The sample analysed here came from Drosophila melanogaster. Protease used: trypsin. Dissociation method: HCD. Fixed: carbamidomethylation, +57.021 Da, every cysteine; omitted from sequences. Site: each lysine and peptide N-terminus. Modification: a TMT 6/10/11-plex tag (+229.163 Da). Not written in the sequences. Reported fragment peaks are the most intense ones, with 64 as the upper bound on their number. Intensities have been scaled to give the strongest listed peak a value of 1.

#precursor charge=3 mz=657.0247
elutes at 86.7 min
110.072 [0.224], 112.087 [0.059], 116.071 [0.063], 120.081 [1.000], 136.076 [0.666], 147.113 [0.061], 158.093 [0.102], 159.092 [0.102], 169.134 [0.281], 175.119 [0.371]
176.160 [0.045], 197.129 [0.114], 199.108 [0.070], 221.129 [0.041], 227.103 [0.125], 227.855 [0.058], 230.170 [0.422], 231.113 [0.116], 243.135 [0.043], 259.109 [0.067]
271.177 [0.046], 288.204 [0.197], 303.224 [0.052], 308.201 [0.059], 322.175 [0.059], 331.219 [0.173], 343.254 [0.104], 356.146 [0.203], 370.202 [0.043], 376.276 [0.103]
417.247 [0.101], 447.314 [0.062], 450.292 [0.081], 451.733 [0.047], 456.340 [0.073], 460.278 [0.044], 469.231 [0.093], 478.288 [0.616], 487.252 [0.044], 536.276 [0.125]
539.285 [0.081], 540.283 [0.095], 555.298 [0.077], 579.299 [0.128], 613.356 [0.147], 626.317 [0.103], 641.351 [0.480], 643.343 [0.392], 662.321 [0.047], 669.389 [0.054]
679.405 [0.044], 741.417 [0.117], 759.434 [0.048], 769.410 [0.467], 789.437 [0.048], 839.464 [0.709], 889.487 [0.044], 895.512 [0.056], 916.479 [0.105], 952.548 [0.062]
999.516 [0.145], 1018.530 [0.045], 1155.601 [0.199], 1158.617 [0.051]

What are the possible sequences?
TFYQFTLPVPEELR
Estimated probability: 99%
Not ruled out: nothing close

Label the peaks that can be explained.
120.081: imm F, 839.464: y7, 136.076: imm Y, 478.288: b2, 641.351: b3, 769.410: b4, 230.170: intact tag, 643.343: y5, 175.119: y1, 169.134: internal PV-28, 356.146: internal PEE, 288.204: y2, 331.219: b1, 613.356: a3, 999.516: b6-18, 227.103: internal PE, 741.417: a4, 197.129: internal PV, 916.479: b5, 626.317: y5-17, 158.093: y1-17, 417.247: y3, 469.231: internal PEEL, 450.292: a2, 199.108: internal PE-28, 952.548: y8, 112.087: imm R-17, 322.175: y5^2+, 303.224: a1, 271.177: y2-17, 460.278: b2-18, 243.135: internal EL

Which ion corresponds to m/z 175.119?
The signal at m/z 175.119 is annotated y1: the last residue (R), charge 1+.

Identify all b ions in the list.
b1, b2, b3, b4 and b5.

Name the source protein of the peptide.
Fragile X messenger ribonucleoprotein 1 homolog (Fmr1, Q9NFU0), residues 127 to 140 (shared; other genes: 3).